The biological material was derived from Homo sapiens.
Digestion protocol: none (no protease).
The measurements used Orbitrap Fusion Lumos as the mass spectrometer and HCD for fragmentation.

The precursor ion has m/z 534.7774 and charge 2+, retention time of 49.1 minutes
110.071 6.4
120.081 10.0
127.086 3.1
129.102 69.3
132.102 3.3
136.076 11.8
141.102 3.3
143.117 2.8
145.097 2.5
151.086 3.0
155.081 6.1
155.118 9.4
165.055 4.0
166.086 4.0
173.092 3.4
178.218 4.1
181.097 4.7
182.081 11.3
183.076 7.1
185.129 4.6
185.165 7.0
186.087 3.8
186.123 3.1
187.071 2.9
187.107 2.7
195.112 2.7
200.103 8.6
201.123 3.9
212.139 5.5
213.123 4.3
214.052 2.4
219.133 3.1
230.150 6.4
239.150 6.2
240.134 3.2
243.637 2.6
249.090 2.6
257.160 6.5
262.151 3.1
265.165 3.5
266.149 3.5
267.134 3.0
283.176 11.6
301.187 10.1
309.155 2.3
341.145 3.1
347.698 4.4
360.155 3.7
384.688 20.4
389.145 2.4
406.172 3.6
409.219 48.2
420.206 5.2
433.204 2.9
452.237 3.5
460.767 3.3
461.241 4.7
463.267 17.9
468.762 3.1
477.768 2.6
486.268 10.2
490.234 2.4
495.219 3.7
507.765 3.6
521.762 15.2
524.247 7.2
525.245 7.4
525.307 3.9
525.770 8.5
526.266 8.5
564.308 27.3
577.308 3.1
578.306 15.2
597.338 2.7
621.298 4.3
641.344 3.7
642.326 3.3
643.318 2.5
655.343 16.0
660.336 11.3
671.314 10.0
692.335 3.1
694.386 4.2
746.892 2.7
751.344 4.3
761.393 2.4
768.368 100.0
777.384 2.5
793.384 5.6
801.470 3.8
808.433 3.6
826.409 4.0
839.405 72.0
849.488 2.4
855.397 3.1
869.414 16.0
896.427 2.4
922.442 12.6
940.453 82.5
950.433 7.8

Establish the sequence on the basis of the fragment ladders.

Precursor (2+) at m/z 534.7774: neutral mass 1067.540 Da.

y fragments, read from the C-terminus, starting with one water and one proton (19.018):
y1 166.086: +147.068 = F
y3 409.219: +243.133 = possibly D + K, or R + S
y4 524.247: +115.028 = D
y5 671.314: +147.067 = F
y6 768.368: +97.054 = P
y7 839.405: +71.037 = A
y8 940.453: +101.048 = T
Gap between the last y ion and the whole peptide (MH+): 128.09 = K

b series from the N-terminal end, starting value H+ (1.007):
b2 230.150: +229.143 = possibly K + T
b3 301.187: +71.037 = A
b(n) 660.336: +359.149 = a gap (residues unknown)
Final b -> MH+ less water: 390.20 = a gap (residues unknown)

The steps fix KTAPFD[243.133 Da]F, where a mass stands for residues that they leave open.

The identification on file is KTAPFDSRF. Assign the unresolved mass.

243.133 Da is SR, whose residues add up to 243.133.
Total: 1067.540 Da calculated, 1067.540 Da from the precursor.

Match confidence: 0.99
Explained peaks: 120.08 is F immonium | 145.10 is TA-CO internal | 155.08 is TA-H2O internal | 166.09 is y1+ | 173.09 is TA internal | 212.14 is b2-H2O+ | 213.12 is b2-NH3+ | 230.15 is b2+ | 283.18 is b3-H2O+ | 301.19 is b3+ | 360.16 is PFD internal | 384.69 is y6++ | 409.22 is y3+ | 420.21 is y7++ | 452.24 is b8++ | 524.25 is y4+ | 525.77 is prec-H2O++ | 526.27 is prec-NH3++ | 642.33 is b6-H2O+ | 660.34 is b6+ | 671.31 is y5+ | 751.34 is y6-NH3+ | 768.37 is y6+ | 839.41 is y7+ | 922.44 is y8-H2O+ | 940.45 is y8+